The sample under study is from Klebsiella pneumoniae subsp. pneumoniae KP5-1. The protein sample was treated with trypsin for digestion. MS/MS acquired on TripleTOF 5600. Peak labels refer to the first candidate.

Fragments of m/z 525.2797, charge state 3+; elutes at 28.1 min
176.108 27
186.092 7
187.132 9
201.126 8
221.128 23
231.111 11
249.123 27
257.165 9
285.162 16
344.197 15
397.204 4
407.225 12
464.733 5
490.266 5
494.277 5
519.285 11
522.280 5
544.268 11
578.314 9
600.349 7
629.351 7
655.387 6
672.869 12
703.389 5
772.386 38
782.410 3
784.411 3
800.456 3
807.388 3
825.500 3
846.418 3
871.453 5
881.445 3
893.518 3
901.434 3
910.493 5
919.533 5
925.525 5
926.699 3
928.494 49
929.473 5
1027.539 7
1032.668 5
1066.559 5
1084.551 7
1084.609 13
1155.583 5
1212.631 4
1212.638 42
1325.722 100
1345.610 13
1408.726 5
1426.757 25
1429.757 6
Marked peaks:
407.225	y(3) +PYK
544.268	y(4) +H
772.386	y(6) +VE
871.453	y(7) +V
928.494	y(8) +G
464.733	y(8)^2
1027.539	y(9) +V
1084.551	y(10) +G
1155.583	y(11) +A
578.314	y(11)^2
1212.638	y(12) +G
1325.722	y(13) +L
1426.757	y(14) +T
249.123	b(2) +FT
490.266	b(5) +LGA
703.389	b(8) +GVG
910.493	y(8)-18
1066.559	y(10)-18
1408.726	y(14)-18
231.111	b(2)-18
344.197	b(3)-18
784.411	b(9)-18
221.128	a(2)
519.285	precursor-18^3
Potential peptides:
- FTLGAGVGVVEHPYK (confidence 99%)
Chemical formula: C74H112N18O20; Calculated monoisotopic mass: 1572.8300 Da; Mass error: -8.1 ppm; Explained intensity: 68%; Cleavages seen: 11 of 14; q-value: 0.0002; Observed mass: 1572.817 Da; Residues the ladder does not order: V10-E11, P13-K15